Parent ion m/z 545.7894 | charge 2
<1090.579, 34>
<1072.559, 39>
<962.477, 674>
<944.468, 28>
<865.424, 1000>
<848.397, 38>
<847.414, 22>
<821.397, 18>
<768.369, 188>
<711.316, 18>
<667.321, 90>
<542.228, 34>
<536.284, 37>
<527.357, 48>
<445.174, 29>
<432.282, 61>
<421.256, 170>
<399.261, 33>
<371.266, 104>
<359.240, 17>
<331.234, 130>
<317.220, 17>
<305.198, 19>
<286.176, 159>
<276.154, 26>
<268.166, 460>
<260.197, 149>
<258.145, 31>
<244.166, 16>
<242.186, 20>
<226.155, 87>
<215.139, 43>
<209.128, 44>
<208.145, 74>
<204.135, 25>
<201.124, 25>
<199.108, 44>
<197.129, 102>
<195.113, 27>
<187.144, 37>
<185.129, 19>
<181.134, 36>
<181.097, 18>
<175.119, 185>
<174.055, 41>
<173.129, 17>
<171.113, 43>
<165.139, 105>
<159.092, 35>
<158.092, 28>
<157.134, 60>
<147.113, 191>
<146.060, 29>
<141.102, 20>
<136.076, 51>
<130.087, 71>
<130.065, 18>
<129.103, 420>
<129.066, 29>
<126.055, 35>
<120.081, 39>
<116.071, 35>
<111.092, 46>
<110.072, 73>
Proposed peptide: KPPTMDFVR
Reliability: almost certain
Modified residues: none; Monoisotopic mass: 1089.5641 Da; Share of listed intensity explained: 50%; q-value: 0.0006; Observed mass: 1089.564 Da; Order not fixed by the main ion series: F7-V8
Assignments: 865.42 -> y7 | 962.48 -> y8 | 768.37 -> y6 | 175.12 -> y1 | 421.26 -> y3 | 667.32 -> y5 | 226.16 -> b2 | 208.15 -> b2-H2O | 199.11 -> int(PT) | 209.13 -> b2-NH3 | 171.11 -> int(PT-CO) | 120.08 -> Imm-F | 848.40 -> y7-NH3 | 536.28 -> y4 | 1090.58 -> p | 542.23 -> int(PPTMD) | 445.17 -> int(PTMD) | 158.09 -> y1-NH3 | 944.47 -> y8-H2O | 195.11 -> int(PP) | 847.41 -> y7-H2O | 305.20 -> b3-H2O | 181.10 -> int(PT-H2O)

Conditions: Species in the dataset: Spodoptera frugiperda and Trichoplusia ni. Conditions of this sample: strain: Sf21; material: cells; extract: tryptic peptides, high pH reversed-phase prefractionated; method: MaxQuant Andromeda peak list, HCD FTMS. Proteins were digested with trypsin. These are deconvoluted peaks, so an ion of higher charge, the precursor included, can appear at its 1+ m/z.